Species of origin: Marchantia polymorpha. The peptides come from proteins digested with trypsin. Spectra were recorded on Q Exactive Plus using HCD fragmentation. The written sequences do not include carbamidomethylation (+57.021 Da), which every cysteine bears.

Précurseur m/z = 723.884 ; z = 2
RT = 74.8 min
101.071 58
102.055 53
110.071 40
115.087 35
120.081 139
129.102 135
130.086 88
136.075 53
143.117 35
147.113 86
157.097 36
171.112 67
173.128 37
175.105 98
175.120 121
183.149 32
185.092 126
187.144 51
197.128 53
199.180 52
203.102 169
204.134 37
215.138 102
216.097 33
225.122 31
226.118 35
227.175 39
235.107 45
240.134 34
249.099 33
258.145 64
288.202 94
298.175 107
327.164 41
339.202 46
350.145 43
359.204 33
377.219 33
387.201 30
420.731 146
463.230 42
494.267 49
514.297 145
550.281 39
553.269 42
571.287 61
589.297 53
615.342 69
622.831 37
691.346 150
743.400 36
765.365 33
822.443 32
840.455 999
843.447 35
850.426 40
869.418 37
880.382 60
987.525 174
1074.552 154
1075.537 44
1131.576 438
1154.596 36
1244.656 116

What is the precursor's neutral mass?
1445.753 Da, calculated as (m/z − 1.00728) × 2.

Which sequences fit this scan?
TTIGSFPQTPELR
Est. probability: 0.99

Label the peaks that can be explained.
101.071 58 imm Q
102.055 53 imm E
110.071 40 ?
115.087 35 ?
120.081 139 imm F
129.102 135 ?
130.086 88 ?
136.075 53 ?
143.117 35 internal IG-CO
147.113 86 ?
157.097 36 ?
171.112 67 internal IG
173.128 37 ?
175.105 98 a(2)
175.120 121 y(1)
183.149 32 ?
185.092 126 b(2)-H2O
187.144 51 internal TI-CO
197.128 53 internal TI-H2O
199.180 52 ?
203.102 169 b(2)
204.134 37 ?
215.138 102 internal TI
216.097 33 ?
225.122 31 ?
226.118 35 internal PQ
227.175 39 ?
235.107 45 internal SF
240.134 34 internal IGS-H2O
249.099 33 ?
258.145 64 internal IGS
288.202 94 y(2)
298.175 107 b(3)-H2O
327.164 41 internal PQT
339.202 46 ?
350.145 43 ?
359.204 33 ?
377.219 33 ?
387.201 30 ?
420.731 146 y(7) 2+
463.230 42 ?
494.267 49 y(8) 2+
514.297 145 y(4)
550.281 39 ?
553.269 42 ?
571.287 61 ?
589.297 53 b(6)-H2O
615.342 69 y(5)
622.831 37 y(11) 2+
691.346 150 ?
743.400 36 y(6)
765.365 33 ?
822.443 32 y(7)-H2O
840.455 999 y(7)
843.447 35 ?
850.426 40 ?
869.418 37 ?
880.382 60 ?
987.525 174 y(8)
1074.552 154 y(9)
1075.537 44 ?
1131.576 438 y(10)
1154.596 36 ?
1244.656 116 y(11)

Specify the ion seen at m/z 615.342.
The signal at m/z 615.342 corresponds to y(5), namely the last 5 residues (TPELR), charge 1+.

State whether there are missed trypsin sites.
Missed cleavages: none.

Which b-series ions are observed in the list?
b2.

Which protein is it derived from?
5-methyltetrahydropteroyltriglutamate--homocysteine S-methyltransferase (Mp_1g04570, A0AAF6ALH6), residues 515 to 527; number of other genes with the same peptide: 1.